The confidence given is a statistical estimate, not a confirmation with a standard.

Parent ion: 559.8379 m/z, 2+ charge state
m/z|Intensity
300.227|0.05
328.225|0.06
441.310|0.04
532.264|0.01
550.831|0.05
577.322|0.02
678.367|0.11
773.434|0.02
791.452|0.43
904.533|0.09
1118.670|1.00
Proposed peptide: K[+86.0368]IITSTLEK
Conf.: 90%
Mods: hydroxyisobutyrylation on K1
Molecular formula: C50H91N11O17
Monoisotopic mass: 1117.6594 Da
Matched intensity: 99%
Bond coverage: 4 of 8
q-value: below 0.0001
Source protein: Peroxisomal bifunctional enzyme (Ehhadh, Q9DBM2)
Observed mass: 1117.661 Da
Stretches of unproven order: S5-K9
Ions assigned:
- 300.23: a2
- 328.23: b2
- 441.31: b3
- 550.83: p-H2O^2
- 577.32: y5
- 678.37: y6
- 773.43: y7-H2O
- 791.45: y7
- 904.53: y8
- 1118.67: p

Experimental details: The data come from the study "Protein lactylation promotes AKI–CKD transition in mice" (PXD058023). The sample was taken from Mus musculus. Sample conditions: material: kidney. Enzyme: trypsin. MS used: timsTOF Pro. Where isotope peaks gave a fragment's charge, it was converted to its singly charged m/z.